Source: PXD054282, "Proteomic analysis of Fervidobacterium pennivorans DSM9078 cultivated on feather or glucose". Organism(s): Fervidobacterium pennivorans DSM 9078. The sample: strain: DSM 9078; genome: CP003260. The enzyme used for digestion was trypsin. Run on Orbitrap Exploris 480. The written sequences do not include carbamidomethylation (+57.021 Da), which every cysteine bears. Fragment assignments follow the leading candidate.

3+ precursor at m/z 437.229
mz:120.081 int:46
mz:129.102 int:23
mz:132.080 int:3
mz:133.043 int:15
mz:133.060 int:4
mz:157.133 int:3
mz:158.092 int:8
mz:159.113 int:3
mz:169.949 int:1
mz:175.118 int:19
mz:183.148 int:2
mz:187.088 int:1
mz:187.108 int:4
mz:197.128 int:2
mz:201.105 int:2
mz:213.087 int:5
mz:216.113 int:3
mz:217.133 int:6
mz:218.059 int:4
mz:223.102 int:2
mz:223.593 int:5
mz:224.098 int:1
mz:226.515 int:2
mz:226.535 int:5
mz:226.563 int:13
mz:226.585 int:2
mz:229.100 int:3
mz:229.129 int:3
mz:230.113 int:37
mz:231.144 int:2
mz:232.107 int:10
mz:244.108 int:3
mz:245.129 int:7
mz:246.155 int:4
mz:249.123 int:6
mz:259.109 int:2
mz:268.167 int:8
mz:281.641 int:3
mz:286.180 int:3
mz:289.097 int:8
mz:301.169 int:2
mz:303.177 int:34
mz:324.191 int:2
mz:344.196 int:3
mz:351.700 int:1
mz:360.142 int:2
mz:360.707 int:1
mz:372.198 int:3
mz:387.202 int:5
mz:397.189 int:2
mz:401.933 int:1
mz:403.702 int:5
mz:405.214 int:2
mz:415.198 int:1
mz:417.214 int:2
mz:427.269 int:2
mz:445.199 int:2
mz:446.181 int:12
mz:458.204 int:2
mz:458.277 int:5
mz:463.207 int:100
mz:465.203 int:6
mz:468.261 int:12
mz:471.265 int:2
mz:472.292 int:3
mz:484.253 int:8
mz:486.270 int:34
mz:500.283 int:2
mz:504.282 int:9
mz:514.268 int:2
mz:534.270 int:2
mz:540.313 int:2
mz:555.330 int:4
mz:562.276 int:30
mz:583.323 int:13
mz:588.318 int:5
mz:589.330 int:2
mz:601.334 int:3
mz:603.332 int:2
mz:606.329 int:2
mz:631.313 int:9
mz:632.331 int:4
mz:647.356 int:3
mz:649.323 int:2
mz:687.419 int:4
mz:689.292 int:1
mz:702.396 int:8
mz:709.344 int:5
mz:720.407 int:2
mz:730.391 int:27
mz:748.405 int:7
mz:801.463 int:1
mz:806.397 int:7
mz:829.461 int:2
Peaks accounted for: 120.081 F immonium | 133.043 C(cam) immonium | 158.092 y1-17 | 175.118 y1 | 197.128 internal-VP | 217.133 internal-PF-28 | 218.059 internal-CG | 223.593 y4-17^2 | 229.129 y2-17 | 232.107 y4^2 | 245.129 internal-PF | 246.155 y2 | 249.123 a2 | 259.109 b2-18 | 281.641 y5^2 | 289.097 internal-CGA | 301.169 b5^2 | 303.177 y3 | 344.196 internal-VPF | 387.202 b3-18 | 403.702 y7^2 | 405.214 b3 | 445.199 y4-18 | 446.181 y4-17 | 463.207 y4 | 472.292 internal-FKVP | 486.270 b4-18 | 504.282 b4 | 562.276 y5 | 583.323 b5-18 | 601.334 b5 | 709.344 y6 | 720.407 a6 | 730.391 b6-18 | 748.405 b6 | 806.397 y7 | 829.461 b7-18
Proposed peptide: EFKVPFVCGAR [0.99]
Molecular formula: C60H92N16O15S; Calculated monoisotopic mass: 1308.6649 Da; Share of listed intensity explained: 65%; Backbone bonds with an ion: 8 of 10; Cleavage: one end was not made by the enzyme; Stretches of unproven order: E1-K3